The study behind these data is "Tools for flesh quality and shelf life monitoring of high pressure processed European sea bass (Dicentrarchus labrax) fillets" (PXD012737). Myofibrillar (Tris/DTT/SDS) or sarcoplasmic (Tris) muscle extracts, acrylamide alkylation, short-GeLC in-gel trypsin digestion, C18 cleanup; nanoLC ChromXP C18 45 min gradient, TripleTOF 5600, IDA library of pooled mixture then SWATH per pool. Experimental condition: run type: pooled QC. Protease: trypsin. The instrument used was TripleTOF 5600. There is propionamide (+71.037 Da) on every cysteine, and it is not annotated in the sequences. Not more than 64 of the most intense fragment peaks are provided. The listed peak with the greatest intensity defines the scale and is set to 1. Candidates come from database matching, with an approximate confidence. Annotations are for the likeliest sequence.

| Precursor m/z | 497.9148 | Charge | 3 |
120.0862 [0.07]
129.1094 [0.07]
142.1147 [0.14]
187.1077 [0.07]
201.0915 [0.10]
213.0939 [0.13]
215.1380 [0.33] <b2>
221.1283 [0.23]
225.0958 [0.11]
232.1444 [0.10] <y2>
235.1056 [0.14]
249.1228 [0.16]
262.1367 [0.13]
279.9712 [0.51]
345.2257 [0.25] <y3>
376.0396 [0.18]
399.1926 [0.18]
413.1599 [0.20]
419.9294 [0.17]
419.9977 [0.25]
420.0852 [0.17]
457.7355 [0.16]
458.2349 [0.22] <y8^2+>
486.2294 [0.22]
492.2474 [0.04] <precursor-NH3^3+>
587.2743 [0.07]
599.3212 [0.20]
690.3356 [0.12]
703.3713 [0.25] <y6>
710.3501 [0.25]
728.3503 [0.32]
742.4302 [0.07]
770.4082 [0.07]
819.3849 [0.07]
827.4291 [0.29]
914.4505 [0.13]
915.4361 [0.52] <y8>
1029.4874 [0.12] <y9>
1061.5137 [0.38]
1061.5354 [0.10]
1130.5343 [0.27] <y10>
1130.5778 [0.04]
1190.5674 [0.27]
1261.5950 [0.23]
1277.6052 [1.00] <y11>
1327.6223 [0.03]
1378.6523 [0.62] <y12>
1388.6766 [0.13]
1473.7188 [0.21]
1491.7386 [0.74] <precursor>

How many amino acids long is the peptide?
The peptide has 13 residues.

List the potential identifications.
LTFTNPDKDDLGR [high, 90%]

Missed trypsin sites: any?
Yes, 1: after K8.

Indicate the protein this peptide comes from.
Myomesin 2a (myom2a, A0A8C4HV11), residues 941 to 953.